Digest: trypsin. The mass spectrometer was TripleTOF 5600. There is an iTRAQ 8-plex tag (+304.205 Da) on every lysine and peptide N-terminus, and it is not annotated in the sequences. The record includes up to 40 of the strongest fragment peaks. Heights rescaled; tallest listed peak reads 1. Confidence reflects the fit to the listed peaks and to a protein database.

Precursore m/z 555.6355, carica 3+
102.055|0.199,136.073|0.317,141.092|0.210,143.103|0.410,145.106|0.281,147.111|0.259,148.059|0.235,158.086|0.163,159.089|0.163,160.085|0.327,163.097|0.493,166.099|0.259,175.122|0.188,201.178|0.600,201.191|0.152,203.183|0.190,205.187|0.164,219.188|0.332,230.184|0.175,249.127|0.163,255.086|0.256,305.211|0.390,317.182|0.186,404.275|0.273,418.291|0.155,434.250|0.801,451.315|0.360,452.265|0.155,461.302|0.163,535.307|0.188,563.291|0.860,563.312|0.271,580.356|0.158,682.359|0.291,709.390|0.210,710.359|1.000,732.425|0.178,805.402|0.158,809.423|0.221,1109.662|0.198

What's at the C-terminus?
Glutamate (E)

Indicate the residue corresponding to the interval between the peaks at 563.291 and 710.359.
A gap of 147.068 fits phenylalanine (F), residue mass 147.068.

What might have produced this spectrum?
EEFVEFKE
Chance of being right: 99%

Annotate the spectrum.
  148.059 y1
  580.356 y2
  434.250 b1
  563.291 b2
  710.359 b3
  809.423 b4
  682.359 a3
  102.055 imm(E)
  305.211 cleaved tag

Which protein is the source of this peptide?
Proteasome subunit beta (psmB, A0A097QRE4), residues 192 to 199.